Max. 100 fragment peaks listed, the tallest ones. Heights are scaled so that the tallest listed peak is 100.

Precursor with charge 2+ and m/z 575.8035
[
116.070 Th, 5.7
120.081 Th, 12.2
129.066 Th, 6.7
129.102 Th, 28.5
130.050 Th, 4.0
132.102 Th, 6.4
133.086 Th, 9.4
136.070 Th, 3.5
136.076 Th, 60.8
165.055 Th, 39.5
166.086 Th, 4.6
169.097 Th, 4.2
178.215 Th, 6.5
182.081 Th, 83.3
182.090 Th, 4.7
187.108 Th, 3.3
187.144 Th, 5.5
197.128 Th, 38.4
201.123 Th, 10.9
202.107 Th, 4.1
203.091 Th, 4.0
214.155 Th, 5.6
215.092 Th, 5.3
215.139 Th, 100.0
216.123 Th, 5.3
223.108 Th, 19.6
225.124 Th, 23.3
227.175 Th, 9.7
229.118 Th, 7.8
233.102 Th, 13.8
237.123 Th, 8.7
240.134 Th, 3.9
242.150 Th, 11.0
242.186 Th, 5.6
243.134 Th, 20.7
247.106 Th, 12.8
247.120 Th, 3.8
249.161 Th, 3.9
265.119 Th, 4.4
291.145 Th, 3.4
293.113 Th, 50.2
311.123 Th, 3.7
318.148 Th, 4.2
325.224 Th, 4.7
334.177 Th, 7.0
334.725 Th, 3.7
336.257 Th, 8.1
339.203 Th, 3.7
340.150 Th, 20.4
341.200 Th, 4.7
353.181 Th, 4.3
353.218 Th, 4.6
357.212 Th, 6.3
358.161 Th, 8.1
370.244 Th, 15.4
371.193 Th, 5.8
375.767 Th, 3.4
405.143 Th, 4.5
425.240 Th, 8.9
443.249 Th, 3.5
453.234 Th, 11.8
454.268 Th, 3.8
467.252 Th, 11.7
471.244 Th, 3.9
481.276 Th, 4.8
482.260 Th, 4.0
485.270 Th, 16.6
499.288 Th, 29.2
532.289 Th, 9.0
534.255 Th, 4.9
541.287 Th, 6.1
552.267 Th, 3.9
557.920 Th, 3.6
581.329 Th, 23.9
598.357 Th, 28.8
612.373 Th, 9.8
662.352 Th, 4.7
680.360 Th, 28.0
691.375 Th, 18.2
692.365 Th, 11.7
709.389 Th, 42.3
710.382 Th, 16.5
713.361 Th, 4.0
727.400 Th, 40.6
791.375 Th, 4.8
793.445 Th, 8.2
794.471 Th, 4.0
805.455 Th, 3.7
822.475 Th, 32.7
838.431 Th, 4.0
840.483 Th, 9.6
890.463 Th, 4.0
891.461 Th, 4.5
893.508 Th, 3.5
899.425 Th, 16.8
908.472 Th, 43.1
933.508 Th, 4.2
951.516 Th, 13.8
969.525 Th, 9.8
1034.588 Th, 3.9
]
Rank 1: EIDLKQLEY (prob. 99%)
Modifications: none; Formula: C52H83N11O18; Precursor mass error: +0.6 ppm; Explained intensity: 60%; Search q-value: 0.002; Neutral mass: 1149.592 Da; Order not fixed by the main ion series: E1-I2
Ion assignments: 136.08 immonium Y; 182.08 y1; 201.12 internal ID-CO; 214.16 internal QL-CO; 215.14 a2; 225.12 b2-H2O; 229.12 internal ID; 242.15 internal QL; 242.19 internal LK; 243.13 b2; 293.11 y2-H2O; 311.12 y2; 340.15 b3-H2O; 353.18 internal QLE-H2O; 357.21 internal DLK; 358.16 b3; 370.24 internal LKQ; 371.19 internal QLE; 443.25 a4; 453.23 b4-H2O; 471.24 b4; 485.27 b8++; 499.29 internal KQLE; 534.26 y4-H2O; 552.27 y4; 581.33 b5-H2O; 662.35 y5-H2O; 680.36 y5; 709.39 b6-H2O; 727.40 b6; 793.45 y6; 822.48 b7-H2O; 840.48 b7; 890.46 y7-H2O; 891.46 y7-H2O M+1; 908.47 y7; 951.52 b8-H2O; 969.53 b8

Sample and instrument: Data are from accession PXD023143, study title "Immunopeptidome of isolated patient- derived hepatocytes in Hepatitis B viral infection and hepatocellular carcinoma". The sample is from Homo sapiens. The sample: extract: HLA-I bound peptides (immunoprecipitation). Digestion enzyme: none used. Spectra from Orbitrap Fusion Lumos, fragmentation method HCD.